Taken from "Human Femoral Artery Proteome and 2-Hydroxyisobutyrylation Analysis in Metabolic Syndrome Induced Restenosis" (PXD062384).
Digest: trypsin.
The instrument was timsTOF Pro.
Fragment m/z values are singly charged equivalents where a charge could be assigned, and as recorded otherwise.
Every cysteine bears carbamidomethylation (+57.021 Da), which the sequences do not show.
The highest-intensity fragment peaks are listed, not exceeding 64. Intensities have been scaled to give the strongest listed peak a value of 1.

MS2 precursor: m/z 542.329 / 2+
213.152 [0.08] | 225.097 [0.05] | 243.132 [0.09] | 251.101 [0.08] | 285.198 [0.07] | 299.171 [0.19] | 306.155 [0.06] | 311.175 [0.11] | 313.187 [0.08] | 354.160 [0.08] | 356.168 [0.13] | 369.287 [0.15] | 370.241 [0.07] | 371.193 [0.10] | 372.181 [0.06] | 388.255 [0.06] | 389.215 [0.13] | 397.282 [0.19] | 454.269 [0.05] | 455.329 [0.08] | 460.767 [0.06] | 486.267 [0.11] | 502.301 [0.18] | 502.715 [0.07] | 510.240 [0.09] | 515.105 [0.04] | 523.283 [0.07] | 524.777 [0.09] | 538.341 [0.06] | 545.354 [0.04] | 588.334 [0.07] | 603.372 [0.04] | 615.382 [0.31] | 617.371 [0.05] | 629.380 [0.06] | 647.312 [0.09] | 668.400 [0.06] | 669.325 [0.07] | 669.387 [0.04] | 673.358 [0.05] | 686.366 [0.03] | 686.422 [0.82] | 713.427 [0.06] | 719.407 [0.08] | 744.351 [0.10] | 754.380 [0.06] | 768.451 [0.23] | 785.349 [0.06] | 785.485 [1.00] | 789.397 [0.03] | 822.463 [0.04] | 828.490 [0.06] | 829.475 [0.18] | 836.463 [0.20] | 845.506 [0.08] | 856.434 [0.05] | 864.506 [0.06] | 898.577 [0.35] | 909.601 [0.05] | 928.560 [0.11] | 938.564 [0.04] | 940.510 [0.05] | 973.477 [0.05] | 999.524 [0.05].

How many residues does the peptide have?
The peptide is 10 residues long.

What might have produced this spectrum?
GQIVAILQNK
Assignment confidence: 0.99

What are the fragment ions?
389.215 [y3], 502.301 [y4], 615.382 [y5], 686.422 [y6], 785.485 [y7], 898.577 [y8], 299.171 [b3], 372.181 [y3-NH3], 669.387 [y6-NH3], 768.451 [y7-NH3], 397.282 [int(IVAI)]

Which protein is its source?
Rho guanine nucleotide exchange factor 37 (ARHGEF37, A1IGU5), residues 530 to 539.